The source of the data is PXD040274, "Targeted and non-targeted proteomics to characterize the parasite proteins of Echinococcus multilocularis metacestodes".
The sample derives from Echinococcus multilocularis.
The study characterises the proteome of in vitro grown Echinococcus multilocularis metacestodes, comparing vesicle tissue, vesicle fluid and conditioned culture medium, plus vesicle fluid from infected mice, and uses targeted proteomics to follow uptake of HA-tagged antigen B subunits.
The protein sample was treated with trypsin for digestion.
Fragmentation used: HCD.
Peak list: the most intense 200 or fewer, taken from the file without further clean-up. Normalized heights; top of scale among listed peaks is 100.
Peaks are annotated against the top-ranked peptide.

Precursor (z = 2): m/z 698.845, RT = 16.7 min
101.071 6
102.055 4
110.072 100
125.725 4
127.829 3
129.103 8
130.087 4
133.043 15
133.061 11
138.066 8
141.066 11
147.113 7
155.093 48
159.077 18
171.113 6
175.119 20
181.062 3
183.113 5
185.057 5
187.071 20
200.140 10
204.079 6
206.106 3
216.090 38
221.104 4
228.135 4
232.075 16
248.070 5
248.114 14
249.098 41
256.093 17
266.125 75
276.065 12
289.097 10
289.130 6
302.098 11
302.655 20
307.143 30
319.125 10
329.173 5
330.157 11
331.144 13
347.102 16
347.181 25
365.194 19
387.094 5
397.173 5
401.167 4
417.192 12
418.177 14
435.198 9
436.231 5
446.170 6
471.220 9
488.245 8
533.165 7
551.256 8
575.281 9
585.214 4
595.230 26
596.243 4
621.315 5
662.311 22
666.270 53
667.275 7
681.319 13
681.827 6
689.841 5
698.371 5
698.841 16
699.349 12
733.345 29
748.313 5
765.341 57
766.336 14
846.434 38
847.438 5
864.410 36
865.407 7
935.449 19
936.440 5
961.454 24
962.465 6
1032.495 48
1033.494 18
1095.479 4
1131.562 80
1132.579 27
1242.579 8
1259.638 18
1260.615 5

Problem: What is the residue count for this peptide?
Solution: It contains 13 residues.

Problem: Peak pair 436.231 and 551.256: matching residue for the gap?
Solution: Taking the difference yields 115.025, in agreement with aspartate (D), residue mass 115.027.

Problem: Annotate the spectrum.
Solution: 175.119 [y1] | 488.245 [y4] | 575.281 [y5] | 662.311 [y6] | 733.345 [y7] | 846.434 [y8] | 961.454 [y9] | 1032.495 [y10] | 1131.562 [y11] | 1259.638 [y12] | 266.125 [b2] | 365.194 [b3] | 436.231 [b4] | 551.256 [b5] | 471.220 [y4-NH3] | 1242.579 [y12-NH3] | 621.315 [y12-H2O 2+] | 248.114 [b2-H2O] | 249.098 [b2-NH3] | 347.181 [b3-H2O] | 689.841 [prec-H2O 2+] | 698.841 [prec 2+] | 141.066 [internal AS-H2O] | 159.077 [internal AS] | 171.113 [internal VA] | 200.140 [internal QV-CO] | 228.135 [internal QV] | 401.167 [internal SPSE] | 101.071 [imm(Q)] | 102.055 [imm(E)] | 110.072 [imm(H)] | 847.438 [y8 M+1] | 962.465 [y9 M+1] | 1033.494 [y10 M+1]

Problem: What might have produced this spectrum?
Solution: HQVADIASSPSER [confident]
Likely also present: GEDC[Carbamidomethyl]AVVAC[Carbamidomethyl]QC[Carbamidomethyl]K/2 at m/z 698.79, with 147.113 [y1] | 187.071 [b2] | 302.098 [b3] | 307.143 [y2] | 533.165 [b5] | 595.230 [y4] | 666.270 [y5] | 765.341 [y6] | 864.410 [y7] | 935.449 [y8] | 1095.479 [y9]